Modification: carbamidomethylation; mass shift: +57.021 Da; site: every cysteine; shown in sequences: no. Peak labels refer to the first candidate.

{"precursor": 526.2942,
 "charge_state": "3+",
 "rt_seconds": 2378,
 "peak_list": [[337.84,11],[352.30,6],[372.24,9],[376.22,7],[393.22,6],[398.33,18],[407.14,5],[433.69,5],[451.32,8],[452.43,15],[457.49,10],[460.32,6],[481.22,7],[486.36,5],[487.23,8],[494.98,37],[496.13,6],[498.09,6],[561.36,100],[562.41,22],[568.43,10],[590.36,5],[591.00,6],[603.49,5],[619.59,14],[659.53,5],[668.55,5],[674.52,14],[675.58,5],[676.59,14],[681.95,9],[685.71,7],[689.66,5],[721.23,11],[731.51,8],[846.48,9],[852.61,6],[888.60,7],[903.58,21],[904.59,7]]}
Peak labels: 376.22: y4; 561.36: y6; 674.52: y7; 337.84: y7²⁺; 846.48: y9; 590.36: y12²⁺; 398.33: b4; 568.43: b6; 731.51: b7; 903.58: b9; 452.43: b9²⁺; 486.36: y5-H2O; 562.41: y6 iso1; 904.59: b9 iso1
Ranking:
1) KVGIIGYGDIGQASAK (prob. 90%)
PTMs: none
Formula: C70H117N19O22
Precursor error: -0.8 ppm
Matched intensity: 54%
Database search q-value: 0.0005
Order taken from the database: K1-I4, I5-G6, G8-D9, G11-Q12, A13-K16

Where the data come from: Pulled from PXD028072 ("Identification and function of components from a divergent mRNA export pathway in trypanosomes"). The sample comes from Trypanosoma cruzi Dm28c. Recorded for this sample: strain: Dm28c; genotype: wild type. Proteins were digested with trypsin. Run on LTQ Orbitrap XL ETD. Fragment tolerance: 0.5 m/z.